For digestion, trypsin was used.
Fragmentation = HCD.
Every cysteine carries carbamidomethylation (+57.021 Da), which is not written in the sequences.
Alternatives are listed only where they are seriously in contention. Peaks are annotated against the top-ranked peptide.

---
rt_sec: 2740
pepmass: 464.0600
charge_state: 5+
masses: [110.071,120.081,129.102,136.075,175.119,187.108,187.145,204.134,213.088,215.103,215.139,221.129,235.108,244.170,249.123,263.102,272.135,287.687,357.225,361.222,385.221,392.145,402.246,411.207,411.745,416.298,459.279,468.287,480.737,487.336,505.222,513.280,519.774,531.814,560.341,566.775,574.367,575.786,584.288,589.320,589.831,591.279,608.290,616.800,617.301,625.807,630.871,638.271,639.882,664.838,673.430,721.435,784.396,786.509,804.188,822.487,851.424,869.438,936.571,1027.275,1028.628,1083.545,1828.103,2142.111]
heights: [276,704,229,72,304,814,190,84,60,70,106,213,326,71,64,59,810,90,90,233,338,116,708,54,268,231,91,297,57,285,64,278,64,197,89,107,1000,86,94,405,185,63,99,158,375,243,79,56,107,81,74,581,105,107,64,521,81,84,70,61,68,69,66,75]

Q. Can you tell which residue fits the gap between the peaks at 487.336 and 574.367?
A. Peak-to-peak difference 87.031; matches serine (S), residue mass 87.032.

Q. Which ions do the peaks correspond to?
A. 110.071 [imm H], 120.081 [imm F], 175.119 [y1+], 187.145 [int. TL-CO], 215.139 [int. TL], 221.129 [int. TF-CO], 235.108 [int. FS], 244.170 [y4++], 249.123 [int. TF], 272.135 [b2+], 287.687 [y5++], 357.225 [a3+], 361.222 [y6++], 385.221 [b3+], 411.745 [y7++], 416.298 [y3+], 459.279 [y8-H2O++], 468.287 [y8++], 487.336 [y4+], 513.280 [b4+], 519.774 [b9++], 574.367 [y5+], 584.288 [b10++], 625.807 [b11-H2O++], 630.871 [y11-H2O++], 721.435 [y6+], 784.396 [b7-H2O+], 822.487 [y7+]

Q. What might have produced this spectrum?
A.
1. RDLQTSTHVETLLTFSALKR [secure]